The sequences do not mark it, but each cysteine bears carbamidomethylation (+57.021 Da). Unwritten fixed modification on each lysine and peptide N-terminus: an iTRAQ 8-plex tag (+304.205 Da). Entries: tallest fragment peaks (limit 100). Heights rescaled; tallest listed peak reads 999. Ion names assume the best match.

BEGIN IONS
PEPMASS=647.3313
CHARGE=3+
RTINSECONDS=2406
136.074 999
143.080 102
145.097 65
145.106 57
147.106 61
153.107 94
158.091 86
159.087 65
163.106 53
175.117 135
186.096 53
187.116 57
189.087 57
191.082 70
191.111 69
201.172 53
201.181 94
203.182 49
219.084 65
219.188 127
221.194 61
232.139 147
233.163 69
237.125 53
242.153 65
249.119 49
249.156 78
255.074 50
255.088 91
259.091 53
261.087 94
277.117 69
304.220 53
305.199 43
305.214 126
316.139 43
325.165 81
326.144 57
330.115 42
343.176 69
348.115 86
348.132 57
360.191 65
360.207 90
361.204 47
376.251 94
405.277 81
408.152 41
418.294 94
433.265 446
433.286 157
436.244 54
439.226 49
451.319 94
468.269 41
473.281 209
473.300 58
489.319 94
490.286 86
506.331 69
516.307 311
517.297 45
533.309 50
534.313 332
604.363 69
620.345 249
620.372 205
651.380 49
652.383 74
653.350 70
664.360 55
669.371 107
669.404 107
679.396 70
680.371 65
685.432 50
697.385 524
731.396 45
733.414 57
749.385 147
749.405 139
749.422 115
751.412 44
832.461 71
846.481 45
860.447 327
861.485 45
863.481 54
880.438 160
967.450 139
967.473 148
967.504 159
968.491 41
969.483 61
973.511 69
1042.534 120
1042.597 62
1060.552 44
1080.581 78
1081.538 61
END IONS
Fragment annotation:
136.074	immonium Y
158.091	y1-NH3+
175.117	y1+
232.139	y2+
249.119	internal EF-CO
261.087	internal ME
277.117	internal EF
343.176	y3-NH3+
360.191	y3+
405.277	a1+
433.265	b1+
473.281	y4+
506.331	a2+
516.307	b2-H2O+
517.297	b2-NH3+
534.313	b2+
620.345	y5+
669.371	a3+
697.385	b3+
731.396	y6-H2O+
749.385	y6+
860.447	b4+
880.438	y7+
967.473	y8+
973.511	b5+
1042.534	b6-H2O+
1060.552	b6+
Top candidate: QTYYLSMEFLQGR (prob. 99%)
Molecular formula: C81[13C]7H134N21[15N]O25S; Intensity explained: 49%; Order not fixed by the main ion series: none

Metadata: In terms of species, the sample is from Arachis hypogaea. Sample details: run type: fraction series; material: shell; extract: high-pH reversed-phase peptide fraction; itraq channels: mixed treatment conditions. Proteins were proteolysed with trypsin. The peptides were measured on TripleTOF 5600.